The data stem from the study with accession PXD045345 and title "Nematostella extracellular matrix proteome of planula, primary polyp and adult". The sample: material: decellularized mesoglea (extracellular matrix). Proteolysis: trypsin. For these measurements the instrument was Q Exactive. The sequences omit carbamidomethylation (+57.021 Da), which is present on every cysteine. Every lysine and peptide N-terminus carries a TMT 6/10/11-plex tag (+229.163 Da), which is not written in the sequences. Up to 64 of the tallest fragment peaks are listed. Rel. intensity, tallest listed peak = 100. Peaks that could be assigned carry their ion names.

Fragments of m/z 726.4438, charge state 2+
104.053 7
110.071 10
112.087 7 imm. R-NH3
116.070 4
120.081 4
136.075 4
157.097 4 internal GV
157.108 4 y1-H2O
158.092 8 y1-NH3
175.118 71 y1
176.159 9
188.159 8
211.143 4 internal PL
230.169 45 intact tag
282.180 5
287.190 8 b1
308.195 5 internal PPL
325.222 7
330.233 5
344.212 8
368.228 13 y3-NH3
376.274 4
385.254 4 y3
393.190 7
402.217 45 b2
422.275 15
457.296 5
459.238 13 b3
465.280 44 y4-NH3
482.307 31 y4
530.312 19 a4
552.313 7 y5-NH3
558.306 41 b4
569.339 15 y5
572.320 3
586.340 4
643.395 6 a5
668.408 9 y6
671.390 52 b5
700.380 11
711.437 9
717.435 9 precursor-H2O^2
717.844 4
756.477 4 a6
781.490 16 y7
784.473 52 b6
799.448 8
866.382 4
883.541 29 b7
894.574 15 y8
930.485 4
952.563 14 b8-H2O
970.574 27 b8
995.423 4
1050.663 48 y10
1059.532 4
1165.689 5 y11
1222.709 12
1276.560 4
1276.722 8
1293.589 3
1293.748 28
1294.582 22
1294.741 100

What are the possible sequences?
GDGVILVSPPLR 99%

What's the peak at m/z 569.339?
Peak m/z 569.339 -> y5: the last 5 residues (SPPLR), charge 1+.